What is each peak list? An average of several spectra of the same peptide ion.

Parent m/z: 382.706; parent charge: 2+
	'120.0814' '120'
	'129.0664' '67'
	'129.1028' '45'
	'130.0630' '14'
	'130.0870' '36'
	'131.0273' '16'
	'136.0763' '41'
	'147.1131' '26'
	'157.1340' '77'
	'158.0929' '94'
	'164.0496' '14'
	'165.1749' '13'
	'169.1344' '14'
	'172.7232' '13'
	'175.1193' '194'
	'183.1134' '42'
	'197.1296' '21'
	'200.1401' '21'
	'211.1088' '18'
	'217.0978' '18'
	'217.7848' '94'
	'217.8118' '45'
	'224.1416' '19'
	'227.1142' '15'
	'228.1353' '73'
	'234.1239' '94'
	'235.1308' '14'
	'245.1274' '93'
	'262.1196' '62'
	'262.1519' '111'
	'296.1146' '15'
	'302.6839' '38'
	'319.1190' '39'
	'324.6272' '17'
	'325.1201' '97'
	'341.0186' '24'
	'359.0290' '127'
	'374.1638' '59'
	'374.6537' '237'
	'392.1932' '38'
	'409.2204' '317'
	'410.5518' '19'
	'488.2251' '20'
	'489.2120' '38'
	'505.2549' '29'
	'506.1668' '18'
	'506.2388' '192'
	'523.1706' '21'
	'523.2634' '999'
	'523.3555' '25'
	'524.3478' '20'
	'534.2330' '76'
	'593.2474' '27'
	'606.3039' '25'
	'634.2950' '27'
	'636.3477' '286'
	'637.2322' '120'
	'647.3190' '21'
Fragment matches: y1 = 175.1193, y2 = 262.1519, y3 = 409.2204, y4 = 523.2634, y5 = 636.3477, b2 = 129.0664, y1-NH3 = 158.0929, y2-NH3 = 245.1274, y3-NH3 = 392.1932, y4-H2O = 505.2549, y4-NH3 = 506.2388, b3-H2O = 224.1416, int IN-CO = 200.1401, int IN = 228.1353, int NF-CO = 234.1239, int NF = 262.1196, imm F = 120.0814, int NF-CO isotope = 235.1308
Proposed sequence: GAINFSR, 99%
Mods: none
Explained intensity: 63%
Bonds covered: 5 of 6
Protein match: Biodegradative arginine decarboxylase (adiA, P28629)
Residues: 404-410
Organism: Escherichia coli
Residues the ladder does not order: G1-A2

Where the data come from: The biological material was derived from Escherichia coli. The data were collected using HCD fragmentation.